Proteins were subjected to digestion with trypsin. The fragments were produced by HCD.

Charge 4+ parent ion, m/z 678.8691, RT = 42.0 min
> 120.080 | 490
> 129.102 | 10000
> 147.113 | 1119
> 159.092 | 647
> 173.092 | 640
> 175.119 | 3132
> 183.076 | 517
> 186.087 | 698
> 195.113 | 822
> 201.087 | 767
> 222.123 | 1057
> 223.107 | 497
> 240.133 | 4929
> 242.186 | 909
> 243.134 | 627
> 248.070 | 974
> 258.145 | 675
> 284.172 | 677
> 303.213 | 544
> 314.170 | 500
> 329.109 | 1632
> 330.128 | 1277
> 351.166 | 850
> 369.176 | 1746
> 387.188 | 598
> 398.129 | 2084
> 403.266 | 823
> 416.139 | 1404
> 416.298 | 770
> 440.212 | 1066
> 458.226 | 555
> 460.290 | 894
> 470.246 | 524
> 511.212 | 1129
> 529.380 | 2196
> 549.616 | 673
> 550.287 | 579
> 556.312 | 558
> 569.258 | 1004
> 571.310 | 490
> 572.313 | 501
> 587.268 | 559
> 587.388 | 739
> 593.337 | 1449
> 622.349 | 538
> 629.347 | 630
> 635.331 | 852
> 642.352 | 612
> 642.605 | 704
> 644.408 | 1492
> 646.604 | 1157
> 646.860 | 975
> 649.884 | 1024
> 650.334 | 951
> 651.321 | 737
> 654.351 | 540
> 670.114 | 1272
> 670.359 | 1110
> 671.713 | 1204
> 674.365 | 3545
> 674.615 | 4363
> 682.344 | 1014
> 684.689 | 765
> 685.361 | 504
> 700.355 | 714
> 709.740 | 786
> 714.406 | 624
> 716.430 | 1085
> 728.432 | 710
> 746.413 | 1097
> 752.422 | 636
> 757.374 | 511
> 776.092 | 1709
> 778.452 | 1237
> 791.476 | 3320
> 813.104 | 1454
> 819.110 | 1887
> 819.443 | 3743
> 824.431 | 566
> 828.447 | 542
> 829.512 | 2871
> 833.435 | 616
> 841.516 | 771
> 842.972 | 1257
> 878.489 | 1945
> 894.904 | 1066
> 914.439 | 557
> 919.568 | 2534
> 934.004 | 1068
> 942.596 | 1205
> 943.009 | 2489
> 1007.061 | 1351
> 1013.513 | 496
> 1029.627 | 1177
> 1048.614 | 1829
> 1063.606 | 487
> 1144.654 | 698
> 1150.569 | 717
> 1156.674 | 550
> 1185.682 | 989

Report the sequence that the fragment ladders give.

Charge 4+ and m/z 678.8691 put the neutral mass of the precursor at 2711.447 Da.

y-ion series, C-terminus onward, starting at 19.018 (water plus a proton):
y1 175.119: +156.101 = R
y2 303.213: +128.094 = K
y3 416.298: +113.085 = L/I
y4 529.380: +113.082 = L/I
y5 644.408: +115.028 = D
y6 791.476: +147.068 = F
y7 919.568: +128.092 = K
y8 1048.614: +129.046 = E
y9 1185.682: +137.068 = H
Beyond the last y ion, up to the whole peptide (MH+): 1526.77 = unidentified residues

b series, read from the N-terminus, beginning at a proton (1.007):
b2 258.145: +257.138 = a gap, perhaps E + K, or R + T
b3 387.188: +129.043 = E
b4 458.226: +71.038 = A
b5 587.268: +129.042 = E
b6 700.355: +113.087 = L/I
b7 828.447: +128.092 = K

Given the precursor mass, the b ion at 828.447 and the y ion at 1185.682 break bonds that are 699.33 apart: unidentified residues

Together the steps give <gap 257.138>EAELK<gap 699.33>HEKFDLLKR, with each open stretch written as its mass. Mass does not tell L from I, so L stands for either.

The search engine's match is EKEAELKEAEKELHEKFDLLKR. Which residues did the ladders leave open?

EK accounts for the 257.138 gap (calc. 257.138).
EAEKEL accounts for the 699.33 gap (calc. 699.344).
Total: 2711.449 Da calculated, 2711.447 Da from the precursor.

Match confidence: 0.99
Identified fragments: 120.080 is imm F, 173.092 is internal-EA-CO, 175.119 is y1, 183.076 is internal-EA-H2O, 201.087 is internal-EA, 240.133 is b2-H2O, 242.186 is internal-LK, 243.134 is internal-EL, 258.145 is b2, 303.213 is y2, 314.170 is internal-AEL, 330.128 is internal-EAE, 369.176 is b3-H2O, 387.188 is b3, 416.298 is y3, 440.212 is b4-H2O, 458.226 is b4, 460.290 is y7++, 470.246 is b8-H2O++, 529.380 is y4, 569.258 is b5-H2O, 587.268 is b5, 593.337 is y9++, 644.408 is y5, 649.884 is y10++, 671.713 is y16+++, 674.365 is precursor-H2O++++, 674.615 is precursor-NH3++++, 682.344 is b6-H2O, 700.355 is b6, 714.406 is y11++, 752.422 is y18+++, 776.092 is y19+++, 778.452 is y12++, 791.476 is y6, 819.110 is y20+++, 819.443 is y20+++ isotope, 828.447 is b7, 842.972 is y13++, 878.489 is y14++, 919.568 is y7, 934.004 is y15-H2O++, 943.009 is y15++, 1007.061 is y16++, 1048.614 is y8, 1063.606 is y17++, 1185.682 is y9